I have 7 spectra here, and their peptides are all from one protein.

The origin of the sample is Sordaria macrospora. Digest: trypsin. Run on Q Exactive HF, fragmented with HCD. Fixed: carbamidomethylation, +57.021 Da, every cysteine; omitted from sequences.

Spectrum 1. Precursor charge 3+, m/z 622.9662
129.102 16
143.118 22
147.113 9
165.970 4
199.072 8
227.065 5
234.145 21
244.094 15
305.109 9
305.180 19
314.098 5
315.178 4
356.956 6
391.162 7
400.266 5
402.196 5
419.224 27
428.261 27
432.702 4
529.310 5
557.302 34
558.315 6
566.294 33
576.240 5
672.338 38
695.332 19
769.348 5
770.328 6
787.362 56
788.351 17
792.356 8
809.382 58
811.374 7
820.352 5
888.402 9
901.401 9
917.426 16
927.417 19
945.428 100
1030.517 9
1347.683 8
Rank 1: RTGLEDDTGINEFNASK (prob. 0.99)
What each peak is:
y_1-H2O 129.102
y_1 147.113
y_2 234.145
NE internal 244.094
y_3 305.180
b_3 315.178
NEF internal 391.162
a_4 400.266
y_4-NH3 402.196
y_4 419.224
b_4 428.261
a_5 529.310
b_5 557.302
y_5 566.294
b_6 672.338
y_6 695.332
b_7-H2O 769.348
b_7-NH3 770.328
b_7 787.362
y_7-NH3 792.356
y_7 809.382
b_8 888.402
b_9-H2O 927.417
b_9 945.428

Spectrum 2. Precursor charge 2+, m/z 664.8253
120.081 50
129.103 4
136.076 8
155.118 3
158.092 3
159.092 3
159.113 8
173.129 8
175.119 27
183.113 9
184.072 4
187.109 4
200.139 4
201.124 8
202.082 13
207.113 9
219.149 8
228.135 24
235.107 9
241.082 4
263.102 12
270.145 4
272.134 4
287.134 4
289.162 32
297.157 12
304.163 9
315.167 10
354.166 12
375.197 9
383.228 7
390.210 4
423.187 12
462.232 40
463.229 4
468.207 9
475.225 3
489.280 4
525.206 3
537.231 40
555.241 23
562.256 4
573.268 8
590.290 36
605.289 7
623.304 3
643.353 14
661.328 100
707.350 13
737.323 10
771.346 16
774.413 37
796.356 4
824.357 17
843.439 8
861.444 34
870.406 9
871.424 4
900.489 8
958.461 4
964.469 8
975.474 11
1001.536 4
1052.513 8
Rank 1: [-17.0265]-QELNSLAQSAER (prob. 0.99)
What each peak is:
y_1-NH3 158.092
SL-CO internal 173.129
y_1 175.119
SL-H2O internal 183.113
NS-H2O internal 184.072
LN-CO internal 200.139
SL internal 201.124
NS internal 202.082
LN internal 228.135
b_2 241.082
y_2-NH3 287.134
LNS-H2O internal 297.157
y_2 304.163
LNS internal 315.167
b_3 354.166
y_3 375.197
y_4 462.232
b_4 468.207
b_5-H2O 537.231
b_5 555.241
y_5-NH3 573.268
y_5 590.290
y_6 661.328
y_7 774.413
y_8-H2O 843.439
y_8 861.444
y_9-NH3 958.461

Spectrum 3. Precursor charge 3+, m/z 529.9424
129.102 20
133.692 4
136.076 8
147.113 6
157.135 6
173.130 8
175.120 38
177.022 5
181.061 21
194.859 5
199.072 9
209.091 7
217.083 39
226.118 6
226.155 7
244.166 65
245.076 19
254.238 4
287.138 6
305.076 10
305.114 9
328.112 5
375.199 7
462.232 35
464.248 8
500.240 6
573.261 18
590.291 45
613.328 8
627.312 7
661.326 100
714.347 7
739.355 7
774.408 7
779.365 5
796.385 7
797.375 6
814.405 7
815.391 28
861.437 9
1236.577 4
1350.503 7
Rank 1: NKQELNSLAQSAER (prob. 0.98)
What each peak is:
y_1 175.120
b_2-NH3 226.118
y_2-NH3 287.138
y_3 375.199
y_4 462.232
b_8++ 464.248
b_4 500.240
y_5-NH3 573.261
y_5 590.291
b_5 613.328
y_6 661.326
y_7 774.408
b_7-H2O 796.385
b_7-NH3 797.375
b_7 814.405
y_8 861.437

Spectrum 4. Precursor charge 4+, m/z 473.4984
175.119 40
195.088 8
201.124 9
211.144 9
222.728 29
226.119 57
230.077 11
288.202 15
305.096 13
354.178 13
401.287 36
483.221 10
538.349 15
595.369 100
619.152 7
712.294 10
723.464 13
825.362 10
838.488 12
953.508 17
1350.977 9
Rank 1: IPQQEGGDLDDKGHLLR (prob. 0.99)
What each peak is:
y_1 175.119
GH internal 195.088
b_2 211.144
PQ internal 226.119
GGD internal 230.077
y_2 288.202
PQQ internal 354.178
y_3 401.287
PQQE internal 483.221
y_4 538.349
y_5 595.369
y_6 723.464
y_7 838.488
y_8 953.508

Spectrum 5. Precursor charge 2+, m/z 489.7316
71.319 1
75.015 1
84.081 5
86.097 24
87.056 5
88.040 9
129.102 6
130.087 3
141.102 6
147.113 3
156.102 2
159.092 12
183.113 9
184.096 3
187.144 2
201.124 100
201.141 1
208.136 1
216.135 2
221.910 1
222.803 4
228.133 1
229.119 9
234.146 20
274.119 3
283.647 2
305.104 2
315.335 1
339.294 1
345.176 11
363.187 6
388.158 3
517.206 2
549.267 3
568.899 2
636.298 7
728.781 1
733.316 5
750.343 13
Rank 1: DLNSWESK (prob. 0.99)
What each peak is:
K-NH3 immonium 84.081
L/I immonium 86.097
N immonium 87.056
a_1 88.040
y_1-H2O 129.102
y_1-NH3 130.087
y_1 147.113
W immonium 159.092
a_2 201.124
y_2-H2O 216.135
LN internal 228.133
b_2 229.119
y_2 234.146
SW internal 274.119
y_3-H2O 345.176
y_3 363.187
NSWE internal 517.206
y_4 549.267
y_5 636.298
y_6-NH3 733.316
y_6 750.343

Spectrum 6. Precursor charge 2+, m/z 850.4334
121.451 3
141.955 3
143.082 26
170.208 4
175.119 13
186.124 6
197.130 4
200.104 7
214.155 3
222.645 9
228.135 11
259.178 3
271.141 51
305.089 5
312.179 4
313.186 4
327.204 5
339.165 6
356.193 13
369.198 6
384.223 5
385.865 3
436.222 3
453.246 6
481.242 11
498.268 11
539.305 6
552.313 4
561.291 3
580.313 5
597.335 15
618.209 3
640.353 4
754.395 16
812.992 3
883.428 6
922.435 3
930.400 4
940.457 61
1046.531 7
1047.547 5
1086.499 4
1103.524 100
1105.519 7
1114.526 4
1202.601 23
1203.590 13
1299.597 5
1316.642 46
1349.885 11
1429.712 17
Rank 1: AAQLNVYGENTGLGHR (prob. 0.99)
What each peak is:
b_2 143.082
y_1 175.119
AQ internal 200.104
LN internal 228.135
b_3 271.141
y_2 312.179
AQL internal 313.186
LNV internal 327.204
QLN internal 356.193
y_3 369.198
b_4 384.223
b_5-NH3 481.242
b_5 498.268
y_5 539.305
b_6-NH3 580.313
b_6 597.335
y_6 640.353
y_7 754.395
y_8 883.428
y_9 940.457
y_10-NH3 1086.499
y_10 1103.524
y_11 1202.601
y_12-NH3 1299.597
y_12 1316.642
y_13 1429.712

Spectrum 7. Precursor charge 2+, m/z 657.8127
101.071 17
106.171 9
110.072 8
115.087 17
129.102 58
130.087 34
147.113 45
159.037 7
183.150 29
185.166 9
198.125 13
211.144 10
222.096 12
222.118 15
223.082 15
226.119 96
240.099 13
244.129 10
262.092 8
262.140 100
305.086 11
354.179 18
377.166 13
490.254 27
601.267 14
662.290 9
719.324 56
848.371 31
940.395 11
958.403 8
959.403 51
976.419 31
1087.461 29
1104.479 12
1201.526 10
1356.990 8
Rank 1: IPQQEGGDLDDK (prob. 0.99)
What each peak is:
Q immonium 101.071
y_1-H2O 129.102
y_1-NH3 130.087
y_1 147.113
a_2 183.150
PQ-CO internal 198.125
b_2 211.144
PQ internal 226.119
y_2-H2O 244.129
y_2 262.140
PQQ internal 354.179
y_3 377.166
y_4 490.254
y_11++ 601.267
y_6 662.290
y_7 719.324
y_8 848.371
y_9-H2O 958.403
y_9-NH3 959.403
y_9 976.419
y_10-NH3 1087.461
y_10 1104.479
y_11 1201.526

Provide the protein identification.
Uncharacterized protein (SMACR_09109, A0A8S8ZIB2).

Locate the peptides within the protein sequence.
NKQELNSLAQSAER (7-20), QELNSLAQSAER (9-20), DLNSWESK (21-28), RTGLEDDTGINEFNASK (33-49), IPQQEGGDLDDK (72-83), IPQQEGGDLDDKGHLLR (72-88), AAQLNVYGENTGLGHR (170-185).

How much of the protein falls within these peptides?
72 out of 232 residues (31%).